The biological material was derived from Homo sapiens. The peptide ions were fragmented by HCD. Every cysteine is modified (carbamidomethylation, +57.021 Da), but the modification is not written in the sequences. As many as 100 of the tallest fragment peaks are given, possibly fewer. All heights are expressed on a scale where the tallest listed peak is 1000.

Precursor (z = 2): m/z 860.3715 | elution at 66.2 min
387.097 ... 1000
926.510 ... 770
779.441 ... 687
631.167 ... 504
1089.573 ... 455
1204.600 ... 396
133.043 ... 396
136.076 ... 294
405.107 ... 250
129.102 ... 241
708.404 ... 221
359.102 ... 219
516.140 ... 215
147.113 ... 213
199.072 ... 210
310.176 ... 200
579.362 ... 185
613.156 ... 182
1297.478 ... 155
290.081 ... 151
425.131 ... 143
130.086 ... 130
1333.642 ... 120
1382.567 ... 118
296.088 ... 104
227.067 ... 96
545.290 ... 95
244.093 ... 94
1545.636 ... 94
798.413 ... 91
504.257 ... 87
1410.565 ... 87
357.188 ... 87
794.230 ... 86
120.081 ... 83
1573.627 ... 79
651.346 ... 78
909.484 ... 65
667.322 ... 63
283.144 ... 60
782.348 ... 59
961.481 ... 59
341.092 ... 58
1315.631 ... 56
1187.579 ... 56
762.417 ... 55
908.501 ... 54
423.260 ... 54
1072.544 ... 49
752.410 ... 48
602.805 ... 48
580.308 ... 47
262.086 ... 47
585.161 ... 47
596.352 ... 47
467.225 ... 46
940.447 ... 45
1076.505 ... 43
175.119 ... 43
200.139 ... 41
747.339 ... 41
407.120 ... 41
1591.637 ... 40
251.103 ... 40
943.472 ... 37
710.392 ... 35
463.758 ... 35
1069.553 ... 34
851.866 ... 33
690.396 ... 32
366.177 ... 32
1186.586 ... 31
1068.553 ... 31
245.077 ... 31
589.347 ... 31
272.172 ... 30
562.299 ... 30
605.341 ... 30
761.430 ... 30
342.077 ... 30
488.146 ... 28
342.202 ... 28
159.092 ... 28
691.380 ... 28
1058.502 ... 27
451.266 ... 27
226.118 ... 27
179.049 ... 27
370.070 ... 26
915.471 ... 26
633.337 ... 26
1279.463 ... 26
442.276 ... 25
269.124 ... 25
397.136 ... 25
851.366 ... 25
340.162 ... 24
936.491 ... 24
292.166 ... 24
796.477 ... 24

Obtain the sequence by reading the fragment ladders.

Precursor record: m/z 860.3715 | charge 2+ | neutral mass 1718.728 Da.

We read the y series from the C-terminus, starting from water plus a proton (19.018):
y1 147.113: +128.095 = K
y2 310.176: +163.063 = Y
y3 423.260: +113.084 = L/I
y4 579.362: +156.102 = R
y5 708.404: +129.042 = E
y6 779.441: +71.037 = A
y7 926.510: +147.069 = F
y8 1089.573: +163.063 = Y
y9 1204.600: +115.027 = D
y10 1333.642: +129.042 = E
MH+ minus the last y ion: 386.09 = a gap that this step does not resolve

b series from the N-terminal end, starting value H+ (1.007):
b ion 227.067: +226.060 = a gap that this step does not resolve
b ion 387.097: +160.030 = C(+57.02)
b ion 516.140: +129.043 = E
b ion 631.167: +115.027 = D
b ion 794.230: +163.063 = Y
b ion 1297.478: +503.248 = a gap that this step does not resolve
b ion 1410.565: +113.087 = L/I
b ion 1573.627: +163.062 = Y
Going from the last b ion to the whole peptide (MH+ minus water): 128.10 = K

Reading, N- to C-terminus: <gap 226.060>CEDYFAERLYK (unresolved stretches are given as masses). Mass does not tell L from I, so L stands for either.

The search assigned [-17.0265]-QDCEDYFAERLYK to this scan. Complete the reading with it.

[-17.0265]-QD weighs 226.059, for the gap of 226.060.
Calculated mass 1718.725 Da; observed 1718.728 Da.

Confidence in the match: 99%
Fragment ions: 120.08 [imm F], 129.10 [y_1-18], 130.09 [y_1-17], 133.04 [imm C(cam)], 136.08 [imm Y], 147.11 [y_1], 199.07 [a_2], 227.07 [b_2], 245.08 [int(ED)], 262.09 [int(CE-28)], 290.08 [int(CE)], 292.17 [y_2-18], 310.18 [y_2], 357.19 [int(AER)], 359.10 [a_3], 370.07 [b_3-17], 387.10 [b_3], 405.11 [int(DCE)], 423.26 [y_3], 463.76 [y_7(2+)], 488.15 [a_4], 504.26 [int(FAER)], 516.14 [b_4], 545.29 [y_8(2+)], 562.30 [int(ERLY)], 579.36 [y_4], 602.81 [y_9(2+)], 613.16 [b_5-18], 631.17 [b_5], 667.32 [y_10(2+)], 690.40 [y_5-18], 691.38 [y_5-17], 708.40 [y_5], 747.34 [y_11(2+)], 761.43 [y_6-18], 762.42 [y_6-17], 779.44 [y_6], 794.23 [b_6], 851.37 [p-18(2+)], 851.87 [p-18(2+) M+1], 908.50 [y_7-18], 909.48 [y_7-17], 926.51 [y_7], 1072.54 [y_8-17], 1089.57 [y_8], 1186.59 [y_9-18], 1187.58 [y_9-17], 1204.60 [y_9], 1279.46 [b_10-18], 1297.48 [b_10], 1315.63 [y_10-18], 1333.64 [y_10], 1382.57 [a_11], 1410.57 [b_11], 1545.64 [a_12], 1573.63 [b_12]